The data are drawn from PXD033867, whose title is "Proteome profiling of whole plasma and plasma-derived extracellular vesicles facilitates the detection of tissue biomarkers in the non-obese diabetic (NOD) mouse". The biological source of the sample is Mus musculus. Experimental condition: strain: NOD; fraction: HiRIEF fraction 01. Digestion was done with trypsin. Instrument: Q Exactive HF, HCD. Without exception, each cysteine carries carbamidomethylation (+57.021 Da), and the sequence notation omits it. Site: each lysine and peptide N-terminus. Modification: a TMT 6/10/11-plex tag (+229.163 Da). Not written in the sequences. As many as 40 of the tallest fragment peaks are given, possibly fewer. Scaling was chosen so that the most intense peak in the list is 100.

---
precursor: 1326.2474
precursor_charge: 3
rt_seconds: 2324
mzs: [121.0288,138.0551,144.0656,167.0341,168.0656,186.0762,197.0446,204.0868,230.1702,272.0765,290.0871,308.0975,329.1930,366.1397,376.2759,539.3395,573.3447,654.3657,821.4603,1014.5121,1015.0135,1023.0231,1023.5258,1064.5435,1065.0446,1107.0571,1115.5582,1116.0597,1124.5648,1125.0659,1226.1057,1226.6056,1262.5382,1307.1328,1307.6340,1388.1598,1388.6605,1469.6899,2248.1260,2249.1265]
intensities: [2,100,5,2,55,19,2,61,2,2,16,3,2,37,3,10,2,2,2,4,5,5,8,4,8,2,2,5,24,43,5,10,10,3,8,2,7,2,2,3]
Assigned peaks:
- 376.2759: y1 +K
- 539.3395: y2 +Y
- 654.3657: y3 +D
- 573.3447: b3 +LTE
- 821.4603: b5 +FT
- 1307.6340: y9-H2O
- 138.0551: HexNAc fragment
- 144.0656: HexNAc fragment
- 168.0656: HexNAc-2H2O
- 186.0762: HexNAc-H2O
- 204.0868: HexNAc
- 290.0871: NeuGc-H2O
- 308.0975: NeuGc
- 366.1397: HexHexNAc
- 1023.0231: Y0++
- 1124.5648: Y1++
- 1226.1057: Y2++
- 1307.1328: Y3++
- 1388.1598: Y4++
- 2248.1260: Y1
- 230.1702: intact tag
- 1023.5258: Y0++ M+1
- 1125.0659: Y1++ M+1
- 1226.6056: Y2++ M+1
- 1388.6605: Y4++ M+1
- 2249.1265: Y1 M+1
Candidate: LTEFTHN(HexNAc4Hex5NeuGc1)STMDYK as its M+2 isotope
Probability correct: 0.90
Not ruled out: nothing close
Mods: an N-glycan of composition HexNAc4Hex5NeuGc1 on N7 | Calculated mass: 3973.7061 Da | Bonds covered: 5 of 12 | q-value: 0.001 | Species: Mus musculus | Residues whose order the peaks leave open: L1-E3, F4-T5, H6-M10